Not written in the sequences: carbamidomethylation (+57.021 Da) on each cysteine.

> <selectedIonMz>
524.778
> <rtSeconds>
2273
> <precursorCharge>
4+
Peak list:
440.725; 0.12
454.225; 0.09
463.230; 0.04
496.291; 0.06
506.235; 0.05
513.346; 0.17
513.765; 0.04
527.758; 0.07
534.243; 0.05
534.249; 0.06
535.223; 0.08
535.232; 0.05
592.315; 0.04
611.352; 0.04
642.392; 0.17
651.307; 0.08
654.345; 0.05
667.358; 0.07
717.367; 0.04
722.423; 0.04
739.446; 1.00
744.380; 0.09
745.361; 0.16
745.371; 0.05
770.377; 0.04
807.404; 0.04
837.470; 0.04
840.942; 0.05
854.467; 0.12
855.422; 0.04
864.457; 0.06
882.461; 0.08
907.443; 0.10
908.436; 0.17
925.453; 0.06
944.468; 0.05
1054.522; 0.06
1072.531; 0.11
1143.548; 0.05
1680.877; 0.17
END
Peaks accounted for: b8-H2O++ 454.23, b8++ 463.23, y4+ 513.35, b9-H2O++ 527.76, b5-H2O+ 534.24, b5-NH3+ 535.22, int(PLYFA) 592.32, y5+ 642.39, y6-NH3+ 722.42, y6+ 739.45, b7-H2O+ 744.38, b7-NH3+ 745.36, y7+ 854.47, b8-H2O+ 907.44, b8-NH3+ 908.44, b8+ 925.45, b9-H2O+ 1054.52, b9+ 1072.53, b10+ 1143.55
Proposed peptide: QATNHPLYFAVDPELRPK
Confidence: fairly high, 90%
Alternatives: nothing close
Mods: none
Elemental formula: C96H146N26O27
Bonds covered: 7 of 17
Measured neutral mass: 2095.083 Da
Residues the ladder does not order: Q1-Y8, L15-K18

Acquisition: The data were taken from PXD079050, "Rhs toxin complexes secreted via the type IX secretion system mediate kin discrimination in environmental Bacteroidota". The origin of the sample is Chryseobacterium nematophagum. Recorded for this sample: material: culture supernatant (secreted proteins); time: overnight culture; extract: TCA precipitation. Peptides were generated by digestion with trypsin. Analysis was carried out on timsTOF HT.